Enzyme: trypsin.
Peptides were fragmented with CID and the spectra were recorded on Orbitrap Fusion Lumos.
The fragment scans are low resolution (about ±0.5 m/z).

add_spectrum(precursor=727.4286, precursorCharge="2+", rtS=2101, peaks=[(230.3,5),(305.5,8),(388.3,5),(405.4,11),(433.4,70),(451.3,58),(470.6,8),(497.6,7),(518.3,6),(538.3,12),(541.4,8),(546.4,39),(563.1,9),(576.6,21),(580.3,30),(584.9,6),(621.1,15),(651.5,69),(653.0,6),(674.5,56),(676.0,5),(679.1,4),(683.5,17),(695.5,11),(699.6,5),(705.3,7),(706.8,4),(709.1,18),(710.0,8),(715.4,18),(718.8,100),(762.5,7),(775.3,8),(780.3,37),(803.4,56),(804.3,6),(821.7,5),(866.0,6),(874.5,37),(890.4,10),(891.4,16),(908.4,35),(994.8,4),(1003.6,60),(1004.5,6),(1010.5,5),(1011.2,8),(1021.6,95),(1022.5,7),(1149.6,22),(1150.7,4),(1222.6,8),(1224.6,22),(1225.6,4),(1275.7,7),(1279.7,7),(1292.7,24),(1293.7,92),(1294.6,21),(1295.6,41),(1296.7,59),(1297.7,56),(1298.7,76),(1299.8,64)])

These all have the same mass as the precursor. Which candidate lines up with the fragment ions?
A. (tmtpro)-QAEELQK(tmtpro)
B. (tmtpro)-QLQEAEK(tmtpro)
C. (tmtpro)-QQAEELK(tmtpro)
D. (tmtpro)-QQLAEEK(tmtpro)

(tmtpro)-QLQEAEK(tmtpro), choice B. Matched b and y fragment ions: 6 for A, 12 for B, 5 for C and 9 for D.

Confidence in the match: 98%
Annotation: 451.3 is y1 | 580.3 is y2 | 651.5 is y3 | 780.3 is y4 | 908.4 is y5 | 1021.6 is y6 | 546.4 is b2 | 674.5 is b3 | 803.4 is b4 | 874.5 is b5 | 1003.6 is b6 | 762.5 is y4-18 | 890.4 is y5-18 | 891.4 is y5-17 | 405.4 is a1 | 518.3 is a2 | 433.4 is b1 or y1-18 | 718.8 is precursor-18(2+) | 804.3 is b4 iso1 | 1022.5 is y6 iso1